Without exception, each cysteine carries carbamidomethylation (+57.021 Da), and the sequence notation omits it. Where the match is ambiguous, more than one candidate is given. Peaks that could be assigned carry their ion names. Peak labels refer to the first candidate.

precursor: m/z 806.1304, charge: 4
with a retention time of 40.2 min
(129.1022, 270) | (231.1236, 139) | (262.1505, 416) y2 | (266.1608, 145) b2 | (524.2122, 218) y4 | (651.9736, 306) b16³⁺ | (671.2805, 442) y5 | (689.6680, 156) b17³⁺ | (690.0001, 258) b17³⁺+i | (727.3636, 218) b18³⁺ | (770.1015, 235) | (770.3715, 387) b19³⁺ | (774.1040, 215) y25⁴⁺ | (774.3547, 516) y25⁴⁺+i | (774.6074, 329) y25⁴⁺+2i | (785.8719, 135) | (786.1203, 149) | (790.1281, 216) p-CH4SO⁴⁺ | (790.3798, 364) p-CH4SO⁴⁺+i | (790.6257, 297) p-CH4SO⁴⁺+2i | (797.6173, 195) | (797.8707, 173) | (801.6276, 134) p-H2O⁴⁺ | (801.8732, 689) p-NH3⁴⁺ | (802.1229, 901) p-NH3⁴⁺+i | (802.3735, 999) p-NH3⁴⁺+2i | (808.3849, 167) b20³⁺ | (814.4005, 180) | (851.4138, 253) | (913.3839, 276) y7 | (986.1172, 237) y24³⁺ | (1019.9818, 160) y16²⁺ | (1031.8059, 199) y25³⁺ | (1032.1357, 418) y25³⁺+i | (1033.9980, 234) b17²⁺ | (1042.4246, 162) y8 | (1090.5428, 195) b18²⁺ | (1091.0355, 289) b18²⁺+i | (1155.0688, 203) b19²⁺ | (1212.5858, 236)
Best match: KHNLCGESEKEQIREDILENQFM[+15.9949]DSR, 0.90
Modifications: oxidation on M23; Share of listed intensity explained: 83%; Cleavages seen: 11 of 25; Taxon: Homo sapiens; Observed mass: 3220.492 Da; Residues whose order the peaks leave open: N3-K10, E11-D16, M23-D24, S25-R26

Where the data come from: Organism: Homo sapiens. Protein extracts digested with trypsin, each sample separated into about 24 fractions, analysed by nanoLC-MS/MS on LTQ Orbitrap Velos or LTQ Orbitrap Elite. Enzyme used for proteolysis: trypsin. The spectra were recorded with HCD fragmentation.